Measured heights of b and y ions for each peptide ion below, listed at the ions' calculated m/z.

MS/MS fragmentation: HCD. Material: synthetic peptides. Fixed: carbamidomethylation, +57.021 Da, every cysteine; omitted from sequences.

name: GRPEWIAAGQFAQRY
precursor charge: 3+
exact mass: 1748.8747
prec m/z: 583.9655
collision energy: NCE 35
mz	I [%]	assignment
182.081	23	y1
214.130	10	b2
269.143	2	y4++
311.183	1	b3
313.656	11	b5++
338.182	24	y2
342.677	5	y5++
370.198	17	b6++
405.716	34	b7++
406.706	2	y6++
435.217	1	y7++
440.225	39	b4
441.235	17	b8++
466.241	43	y3
469.746	3	b9++
533.775	1	b10++
537.278	96	y4
607.309	3	b11++
626.305	96	b5
684.346	100	y5
739.389	50	b6
784.908	3	b14++
810.426	54	b7
812.405	24	y6
869.426	60	y7
881.463	16	b8
938.484	15	b9
940.464	34	y8
1011.501	29	y9
1066.543	15	b10
1124.585	2	y10
END

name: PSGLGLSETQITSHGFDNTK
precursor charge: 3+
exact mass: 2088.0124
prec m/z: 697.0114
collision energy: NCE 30
mz	I [%]	assignment
147.113	24	y1
185.092	49	b2
242.114	65	b3
248.160	14	y2
355.198	35	b4
362.203	29	y3
409.693	14	y7++
412.219	16	b5
453.209	9	y8++
477.230	14	y4
503.733	14	y9++
525.303	29	b6
560.275	10	y10++
624.299	19	y5
624.304	19	y11++
674.828	25	y12++
681.320	49	y6
704.857	3	b14++
733.368	5	b15++
739.350	13	y13++
741.378	11	b8
782.866	67	y14++
818.379	28	y7
839.408	21	y15++
864.415	10	b17++
867.918	100	y16++
905.411	33	y8
921.437	5	b18++
924.460	14	y17++
952.971	48	y18++
970.484	15	b10
996.487	55	y19++
1006.459	64	y9
1083.568	6	b11
1119.543	26	y10
1247.601	12	y11
1348.649	12	y12
1477.692	3	y13
1564.724	8	y14
END

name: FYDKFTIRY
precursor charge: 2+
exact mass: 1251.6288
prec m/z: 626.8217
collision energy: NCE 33
mz	I [%]	assignment
182.081	3	y1
311.139	12	b2
338.182	7	y2
414.242	15	y6++
426.166	9	b3
451.266	9	y3
471.756	18	y7++
552.314	41	y4
553.287	24	y8++
554.261	5	b4
699.382	96	y5
701.329	5	b5
802.377	2	b6
827.477	52	y6
915.461	1	b7
942.504	100	y7
1105.568	19	y8
END

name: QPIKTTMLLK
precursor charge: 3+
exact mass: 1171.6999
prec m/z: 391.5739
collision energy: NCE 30
mz	I [%]	assignment
147.113	100	y1
187.144	7	y3++
260.197	68	y2
303.188	2	y5++
353.712	14	y6++
373.281	55	y3
417.760	9	y7++
504.321	55	y4
605.369	36	y5
706.417	28	y6
834.512	4	y7
END

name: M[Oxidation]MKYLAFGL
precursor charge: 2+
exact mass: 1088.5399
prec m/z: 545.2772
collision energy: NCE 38
mz	I [%]	assignment
132.102	100	y1
189.123	85	y2
279.083	14	b2
336.192	9	y3
407.178	15	b3
570.241	11	b4
683.326	13	b5
754.363	26	b6
END

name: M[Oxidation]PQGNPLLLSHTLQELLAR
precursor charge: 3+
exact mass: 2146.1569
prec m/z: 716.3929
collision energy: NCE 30
mz	I [%]	assignment
175.119	12	y1
245.095	28	b2
373.154	22	b3
472.324	14	y4
540.812	39	y9++
544.218	16	b5
584.328	25	y10++
640.870	25	y11++
697.412	58	y12++
729.425	30	y6
753.954	17	y13++
802.480	98	y14++
842.509	62	y7
859.502	20	y15++
888.012	100	y16++
943.557	100	y8
952.042	44	y17++
1000.568	53	y18++
1080.616	32	y9
1167.648	30	y10
1280.732	15	y11
END

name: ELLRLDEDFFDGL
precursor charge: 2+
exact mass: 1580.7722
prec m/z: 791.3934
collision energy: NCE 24
mz	I [%]	assignment
132.102	22	y1
189.123	65	y2
243.134	14	b2
304.150	74	y3
356.218	3	b3
451.219	45	y4
492.753	9	b8++
512.319	12	b4
566.288	23	b9++
598.287	12	y5
625.403	12	b5
639.822	11	b10++
670.330	1	y11++
697.335	40	b11++
713.314	5	y6
725.846	23	b12++
740.430	17	b6
842.357	2	y7
869.473	23	b7
957.384	2	y8
984.500	47	b8
1070.468	2	y9
1131.568	100	b9
1226.569	3	y10
1278.636	71	b10
1339.653	4	y11
1393.663	31	b11
1450.685	15	b12
END

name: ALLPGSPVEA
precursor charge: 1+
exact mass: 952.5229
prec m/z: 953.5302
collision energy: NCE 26
mz	I [%]	assignment
185.128	2	b2
219.098	2	y2
298.213	2	b3
318.166	1	y3
395.265	1	b4
415.219	28	y4
452.287	1	b5
502.251	4	y5
539.319	10	b6
559.272	1	y6
636.372	1	b7
656.325	100	y7
735.440	3	b8
769.409	14	y8
864.483	3	b9
882.493	1	y9
END

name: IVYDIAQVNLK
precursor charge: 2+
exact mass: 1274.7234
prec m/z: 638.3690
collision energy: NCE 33
mz	I [%]	assignment
147.113	12	y1
213.160	100	b2
260.197	11	y2
374.240	53	y3
376.223	3	b3
393.248	2	y7++
473.308	41	y4
491.250	20	b4
532.293	1	y9++
601.367	27	y5
604.334	1	b5
672.404	72	y6
675.371	1	b6
785.488	37	y7
803.430	1	b7
900.515	41	y8
1016.541	1	b9
1063.578	78	y9
1162.647	8	y10
END

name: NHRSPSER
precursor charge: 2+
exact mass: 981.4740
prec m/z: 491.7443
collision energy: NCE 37
mz	I [%]	assignment
175.119	100	y1
252.109	28	b2
304.162	3	y2
366.193	9	y6++
391.194	6	y3
404.688	3	b7++
408.210	12	b3
434.723	15	y7++
488.246	17	y4
495.242	5	b4
575.278	47	y5
679.327	3	b6
731.379	3	y6
808.370	20	b7
END

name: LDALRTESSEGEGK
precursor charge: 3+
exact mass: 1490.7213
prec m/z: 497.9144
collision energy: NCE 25
mz	I [%]	assignment
147.113	1	y1
204.134	5	y2
229.118	18	b2
285.174	1	b5++
300.155	2	b3
303.640	1	y6++
333.177	1	y3
335.698	1	b6++
347.156	1	y7++
390.198	4	y4
400.219	1	b7++
413.239	1	b4
443.735	1	b8++
519.241	2	y5
540.252	6	y10++
569.341	1	b5
580.283	1	b11++
596.794	12	y11++
606.273	3	y6
632.312	92	y12++
644.804	1	b12++
670.388	1	b6
673.315	1	b13++
689.826	100	y13++
693.305	4	y7
799.431	1	b7
822.348	1	y8
886.463	1	b8
923.395	1	y9
973.495	1	b9
1102.537	1	b10
1159.559	1	b11
END